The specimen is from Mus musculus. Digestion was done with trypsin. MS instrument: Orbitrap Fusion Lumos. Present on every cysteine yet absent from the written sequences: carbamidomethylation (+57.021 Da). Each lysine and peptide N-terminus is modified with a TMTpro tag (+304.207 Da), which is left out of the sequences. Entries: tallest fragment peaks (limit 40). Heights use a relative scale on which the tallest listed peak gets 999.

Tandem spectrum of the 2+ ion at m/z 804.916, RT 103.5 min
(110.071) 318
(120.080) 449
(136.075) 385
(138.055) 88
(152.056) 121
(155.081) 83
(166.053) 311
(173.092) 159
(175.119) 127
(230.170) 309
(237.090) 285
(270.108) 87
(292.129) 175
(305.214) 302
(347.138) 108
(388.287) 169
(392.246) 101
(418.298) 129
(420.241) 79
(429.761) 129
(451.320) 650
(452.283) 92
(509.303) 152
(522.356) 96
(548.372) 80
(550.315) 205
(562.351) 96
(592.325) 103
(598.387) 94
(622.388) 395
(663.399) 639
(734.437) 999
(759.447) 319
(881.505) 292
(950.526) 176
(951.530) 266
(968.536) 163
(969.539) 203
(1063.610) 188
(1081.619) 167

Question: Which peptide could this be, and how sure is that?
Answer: STGLAFSLYQAM(+15.99)
How sure: 99%

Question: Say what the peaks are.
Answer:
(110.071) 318 ?
(120.080) 449 imm F
(136.075) 385 imm Y
(138.055) 88 ?
(152.056) 121 ?
(155.081) 83 ?
(166.053) 311 y1+
(173.092) 159 y2-CH4SO+
(175.119) 127 ?
(230.170) 309 ?
(237.090) 285 y2+
(270.108) 87 ?
(292.129) 175 internal-YQ
(305.214) 302 tag ion
(347.138) 108 y3-H2O+
(388.287) 169 ?
(392.246) 101 b1+
(418.298) 129 ?
(420.241) 79 ?
(429.761) 129 ?
(451.320) 650 ?
(452.283) 92 ?
(509.303) 152 ?
(522.356) 96 ?
(548.372) 80 ?
(550.315) 205 b3+
(562.351) 96 ?
(592.325) 103 ?
(598.387) 94 ?
(622.388) 395 ?
(663.399) 639 b4+
(734.437) 999 b5+
(759.447) 319 ?
(881.505) 292 b6+
(950.526) 176 b7-H2O+
(951.530) 266 ?
(968.536) 163 b7+
(969.539) 203 ?
(1063.610) 188 b8-H2O+
(1081.619) 167 b8+